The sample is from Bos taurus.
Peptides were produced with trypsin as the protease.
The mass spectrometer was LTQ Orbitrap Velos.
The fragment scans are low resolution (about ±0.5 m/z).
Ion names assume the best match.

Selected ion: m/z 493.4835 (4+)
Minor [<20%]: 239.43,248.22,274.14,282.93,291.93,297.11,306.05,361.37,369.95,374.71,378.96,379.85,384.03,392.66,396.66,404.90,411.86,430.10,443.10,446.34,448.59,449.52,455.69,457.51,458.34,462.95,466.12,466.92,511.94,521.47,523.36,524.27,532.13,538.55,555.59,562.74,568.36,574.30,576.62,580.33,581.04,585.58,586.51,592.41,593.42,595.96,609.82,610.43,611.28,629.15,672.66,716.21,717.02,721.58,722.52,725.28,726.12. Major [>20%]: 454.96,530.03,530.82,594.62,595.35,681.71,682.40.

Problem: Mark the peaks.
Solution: 248.22 = y2; 361.37 = y7^2; 454.96 = y12^3; 457.51 = b8^2; 523.36 = b5; 530.03 = y10^2; 594.62 = y11^2; 610.43 = b6; 681.71 = y12^2; 725.28 = y13^2

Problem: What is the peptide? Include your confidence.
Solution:
- SKGSYSC(+71.04)EVTHEGSTVTK | probable

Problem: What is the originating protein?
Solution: Ig-like domain-containing protein (A5PK72), residues 211 to 228 (shared; other genes: 10).